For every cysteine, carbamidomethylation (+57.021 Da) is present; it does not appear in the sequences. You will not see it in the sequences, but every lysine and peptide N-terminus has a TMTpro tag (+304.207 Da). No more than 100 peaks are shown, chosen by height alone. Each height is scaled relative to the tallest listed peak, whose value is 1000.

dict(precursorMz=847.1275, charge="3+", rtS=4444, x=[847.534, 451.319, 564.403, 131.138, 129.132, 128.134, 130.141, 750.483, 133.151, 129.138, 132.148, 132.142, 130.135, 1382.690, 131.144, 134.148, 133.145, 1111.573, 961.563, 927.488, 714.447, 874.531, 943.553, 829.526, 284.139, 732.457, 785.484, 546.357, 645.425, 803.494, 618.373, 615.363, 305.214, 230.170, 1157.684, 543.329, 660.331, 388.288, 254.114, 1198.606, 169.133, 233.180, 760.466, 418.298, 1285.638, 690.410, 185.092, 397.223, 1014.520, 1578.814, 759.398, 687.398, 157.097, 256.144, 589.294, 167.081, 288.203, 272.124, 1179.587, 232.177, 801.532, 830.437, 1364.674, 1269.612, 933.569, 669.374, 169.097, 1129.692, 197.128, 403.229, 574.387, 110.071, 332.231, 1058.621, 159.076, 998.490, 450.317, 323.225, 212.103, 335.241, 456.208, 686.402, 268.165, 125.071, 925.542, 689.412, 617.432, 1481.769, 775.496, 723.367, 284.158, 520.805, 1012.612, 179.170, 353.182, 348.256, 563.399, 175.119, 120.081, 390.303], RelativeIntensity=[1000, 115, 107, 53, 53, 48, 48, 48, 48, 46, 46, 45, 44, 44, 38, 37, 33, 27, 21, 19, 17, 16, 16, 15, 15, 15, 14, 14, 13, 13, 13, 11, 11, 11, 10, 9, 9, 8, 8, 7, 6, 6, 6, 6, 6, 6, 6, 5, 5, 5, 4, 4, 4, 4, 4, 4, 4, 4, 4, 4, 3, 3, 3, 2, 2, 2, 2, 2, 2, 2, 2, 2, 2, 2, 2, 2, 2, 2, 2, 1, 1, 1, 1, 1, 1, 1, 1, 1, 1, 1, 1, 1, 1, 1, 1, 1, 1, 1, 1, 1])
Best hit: LQVSAASPVPSSPSPAVAGEDRL
Confidence in the match: 99%
Other contenders: none found
Modified residues: only the fixed ones | Calculated monoisotopic mass: 2538.3614 Da | Bonds covered: 20 of 22 | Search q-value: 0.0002 | Source protein: Dual 3',5'-cyclic-AMP and -GMP phosphodiesterase 11A (Pde11a, Q8VID6) | Precursor neutral mass: 2538.361 Da | Stretches of unproven order: G19-E20, R22-L23
Peak assignments:
| m/z | ion |
|---|---|
| 128.13 | reporter ion |
| 129.13 | reporter ion |
| 129.14 | reporter ion |
| 130.14 | reporter ion |
| 130.14 | reporter ion |
| 131.14 | reporter ion |
| 131.14 | reporter ion |
| 132.14 | reporter ion |
| 132.15 | reporter ion |
| 133.15 | reporter ion |
| 133.15 | reporter ion |
| 134.15 | reporter ion |
| 254.11 | PSS-H2O internal |
| 268.17 | PAV internal |
| 272.12 | PSS internal |
| 284.16 | SPV internal |
| 288.20 | y2 |
| 305.21 | whole tag |
| 353.18 | PSPA internal |
| 390.30 | a1 |
| 403.23 | y3 |
| 418.30 | b1 |
| 456.21 | PSSPS internal |
| 546.36 | b2 |
| 589.29 | y5 |
| 617.43 | a3 |
| 645.43 | b3 |
| 660.33 | y6 |
| 714.45 | b4-H2O |
| 732.46 | b4 |
| 759.40 | y7 |
| 775.50 | a5 |
| 785.48 | b5-H2O |
| 803.49 | b5 |
| 830.44 | y8 |
| 874.53 | b6 |
| 927.49 | y9 |
| 933.57 | a7 |
| 943.55 | b7-H2O |
| 961.56 | b7 |
| 1014.52 | y10 |
| 1058.62 | b8 |
| 1111.57 | y11 |
| 1129.69 | a9 |
| 1157.68 | b9 |
| 1198.61 | y12 |
| 1285.64 | y13 |
| 1364.67 | y14-H2O |
| 1382.69 | y14 |
| 1481.77 | y15 |
| 1578.81 | y16 |

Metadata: Sample: Rattus norvegicus. Recorded for this sample: material: hippocampus; time: aged (70 weeks old at start); tmt mix: ethanol gavage and water gavage rats; fraction: 1. The enzyme used for digestion was trypsin. Measured on Q Exactive HF.